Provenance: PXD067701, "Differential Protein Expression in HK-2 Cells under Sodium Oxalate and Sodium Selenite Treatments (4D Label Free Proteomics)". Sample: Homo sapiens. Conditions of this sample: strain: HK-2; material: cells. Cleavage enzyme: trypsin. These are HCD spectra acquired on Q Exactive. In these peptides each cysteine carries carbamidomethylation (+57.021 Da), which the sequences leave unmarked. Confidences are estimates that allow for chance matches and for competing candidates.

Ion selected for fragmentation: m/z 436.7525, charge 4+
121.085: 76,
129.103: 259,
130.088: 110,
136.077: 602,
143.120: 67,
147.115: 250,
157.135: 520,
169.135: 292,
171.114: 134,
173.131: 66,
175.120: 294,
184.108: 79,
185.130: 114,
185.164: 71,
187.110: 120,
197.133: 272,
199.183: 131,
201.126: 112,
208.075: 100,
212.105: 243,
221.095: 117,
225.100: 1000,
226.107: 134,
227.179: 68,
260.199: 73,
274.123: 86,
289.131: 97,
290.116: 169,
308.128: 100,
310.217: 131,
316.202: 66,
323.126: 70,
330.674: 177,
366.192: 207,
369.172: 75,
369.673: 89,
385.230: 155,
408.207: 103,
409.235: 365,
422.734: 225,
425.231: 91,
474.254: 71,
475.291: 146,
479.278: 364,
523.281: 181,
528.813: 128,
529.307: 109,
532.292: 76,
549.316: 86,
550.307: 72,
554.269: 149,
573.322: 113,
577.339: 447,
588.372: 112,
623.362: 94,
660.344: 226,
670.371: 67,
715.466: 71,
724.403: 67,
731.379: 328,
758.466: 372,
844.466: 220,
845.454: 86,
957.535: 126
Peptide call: ALYGSVPVLLAHNPHR, probability 0.99
Formula: C80H126N24O20
Mass error: +13.1 ppm
Protein: Neutral alpha-glucosidase AB (GANAB, Q14697)
Species: Homo sapiens
Neutral mass: 1742.981 Da
Termini: one end was not made by the enzyme
Order not fixed by the main ion series: A1-L2, Y3-V6, P14-H15
Assignments: 175.120 (y1 +R) | 409.235 (y3 +PH) | 523.281 (y4 +N) | 660.344 (y5 +H) | 330.674 (y5 2+) | 731.379 (y6 +A) | 366.192 (y6 2+) | 844.466 (y7 +L) | 422.734 (y7 2+) | 957.535 (y8 +L) | 479.278 (y8 2+) | 528.813 (y9 2+ +V) | 577.339 (y10 2+ +P) | 385.230 (y10 3+) | 185.130 (b2 +AL) | 670.371 (b7-H2O) | 157.135 (a2) | 184.108 (internal NP-CO) | 187.110 (internal SV) | 199.183 (internal LL-CO) | 212.105 (internal NP) | 221.095 (internal YG) | 227.179 (internal LL) | 290.116 (internal YGS-H2O) | 308.128 (internal YGS) | 310.217 (internal PVL) | 136.077 (imm(Y))